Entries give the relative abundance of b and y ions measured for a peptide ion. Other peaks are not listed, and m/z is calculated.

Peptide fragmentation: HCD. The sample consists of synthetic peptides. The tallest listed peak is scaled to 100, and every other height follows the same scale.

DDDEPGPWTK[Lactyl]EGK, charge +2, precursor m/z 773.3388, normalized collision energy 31
[147.113, 36] y_1+
[204.134, 17] y_2+
[231.061, 31] b_2+
[333.177, 24] y_3+
[346.088, 57] b_3+
[410.714, 4] y_6++
[459.240, 13] y_7++
[475.131, 11] b_4+
[487.751, 1] y_8++
[533.293, 18] y_4+
[536.277, 49] y_9++
[572.183, 3] b_5+
[634.341, 12] y_5+
[820.420, 3] y_6+
[912.337, 1] b_8+
[917.473, 28] y_7+
[974.494, 26] y_8+
[1071.547, 100] y_9+
[1213.501, 4] b_10+
[1315.616, 2] y_11+
[1399.565, 2] b_12+

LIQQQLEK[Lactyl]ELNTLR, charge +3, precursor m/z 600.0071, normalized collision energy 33
[175.119, 50] y_1+
[227.175, 17] b_2+
[288.203, 9] y_2+
[308.692, 2] y_5++
[355.234, 17] b_3+
[389.251, 23] y_3+
[473.272, 5] y_7++
[483.293, 14] b_4+
[503.294, 80] y_4+
[594.335, 6] y_9++
[611.351, 28] b_5+
[616.378, 84] y_5+
[724.435, 14] b_6+
[745.420, 100] y_6+
[853.478, 11] b_7+
[945.536, 63] y_7+
[1074.579, 30] y_8+
[1187.663, 8] y_9+
[1315.722, 5] y_10+

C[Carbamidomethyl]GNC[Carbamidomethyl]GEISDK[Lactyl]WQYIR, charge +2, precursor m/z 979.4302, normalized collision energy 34
[175.119, 35] y_1+
[288.203, 15] y_2+
[332.102, 6] b_3+
[451.266, 33] y_3+
[579.325, 23] y_4+
[765.404, 26] y_5+
[965.520, 40] y_6+
[1080.547, 20] y_7+
[1167.579, 100] y_8+
[1280.663, 48] y_9+
[1409.706, 13] y_10+
[1466.727, 52] y_11+

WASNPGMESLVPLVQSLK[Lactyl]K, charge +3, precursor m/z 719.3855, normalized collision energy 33
[147.113, 20] y_1+
[347.229, 18] y_2+
[460.313, 6] y_3+
[492.808, 49] y_8++
[547.345, 8] y_4+
[675.404, 7] y_5+
[744.313, 9] b_7+
[774.472, 33] y_6+
[887.556, 13] y_7+
[960.388, 18] b_9+
[984.609, 100] y_8+
[1073.472, 12] b_10+
[1083.677, 7] y_9+

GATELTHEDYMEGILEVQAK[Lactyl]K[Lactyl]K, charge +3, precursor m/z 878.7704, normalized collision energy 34
[129.066, 3] b_2+
[147.113, 30] y_1+
[347.229, 65] y_2+
[547.345, 49] y_3+
[559.243, 5] b_10++
[618.382, 63] y_4+
[689.285, 5] b_12++
[710.347, 12] b_7+
[717.796, 16] b_13++
[746.441, 44] y_5+
[839.389, 18] b_8+
[845.509, 76] y_6+
[954.416, 34] b_9+
[974.552, 89] y_7+
[1087.636, 90] y_8+
[1117.480, 60] b_10+
[1248.520, 36] b_11+
[1257.741, 14] y_10+
[1377.563, 20] b_12+
[1434.584, 100] b_13+
[1547.668, 28] b_14+
[1660.752, 5] b_15+

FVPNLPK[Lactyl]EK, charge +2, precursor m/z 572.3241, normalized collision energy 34
[147.113, 5] y_1+
[247.144, 11] b_2+
[276.155, 3] y_2+
[287.166, 2] y_4++
[449.256, 66] y_7++
[476.271, 7] y_3+
[498.790, 1] y_8++
[573.324, 100] y_4+
[686.408, 32] y_5+
[800.451, 32] y_6+
[897.504, 70] y_7+
[996.572, 1] y_8+

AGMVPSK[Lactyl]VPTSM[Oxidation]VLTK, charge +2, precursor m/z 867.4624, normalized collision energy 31
[129.066, 3] b_2+
[147.113, 48] y_1+
[248.160, 10] y_2+
[260.106, 100] b_3+
[359.175, 19] b_4+
[361.245, 4] y_3+
[446.744, 2] y_8++
[460.313, 3] y_4+
[496.278, 1] y_9++
[564.292, 1] b_11++
[596.336, 3] y_10++
[607.348, 1] y_5+
[688.379, 17] y_12++
[694.380, 1] y_6+
[737.913, 11] y_13++
[743.376, 15] b_7+
[795.428, 1] y_7+
[842.444, 6] b_8+
[892.481, 98] y_8+
[991.549, 19] y_9+
[1127.577, 1] b_11+
[1191.665, 3] y_10+
[1274.612, 2] b_12+
[1278.697, 12] y_11+
[1375.750, 44] y_12+
[1474.819, 1] y_13+